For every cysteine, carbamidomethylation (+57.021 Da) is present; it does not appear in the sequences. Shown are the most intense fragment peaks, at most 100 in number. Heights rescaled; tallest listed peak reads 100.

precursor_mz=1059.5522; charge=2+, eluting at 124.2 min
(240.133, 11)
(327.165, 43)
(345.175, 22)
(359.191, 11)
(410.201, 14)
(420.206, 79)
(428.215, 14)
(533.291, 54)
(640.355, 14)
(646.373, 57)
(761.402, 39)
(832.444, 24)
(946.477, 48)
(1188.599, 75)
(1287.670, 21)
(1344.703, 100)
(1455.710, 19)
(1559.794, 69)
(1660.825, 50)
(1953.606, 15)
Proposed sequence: LSGSLTSQGVELNADILGTDK
Conf.: firm
Calculated monoisotopic mass: 2117.0852 Da
Precursor mass error: +2.2 ppm
Explained intensity: 90%
Backbone bonds with an ion: 12 of 20
Measured neutral mass: 2117.090 Da
Cleavage: one end was not made by the enzyme
Order not fixed by the main ion series: L1-S4, S7-Q8, E11-L12, G18-K21
Peak labels: y13 at 1344.703, y4 at 420.206, y11 at 1188.599, y15 at 1559.794, y6 at 646.373, y5 at 533.291, y16 at 1660.825, y9 at 946.477, b4-H2O at 327.165, y7 at 761.402, y8 at 832.444, b4 at 345.175, y12 at 1287.670, int GSLT at 359.191, b3-H2O at 240.133

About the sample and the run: The proteins underwent trypsin digestion. Spectrometer: Q Exactive Plus.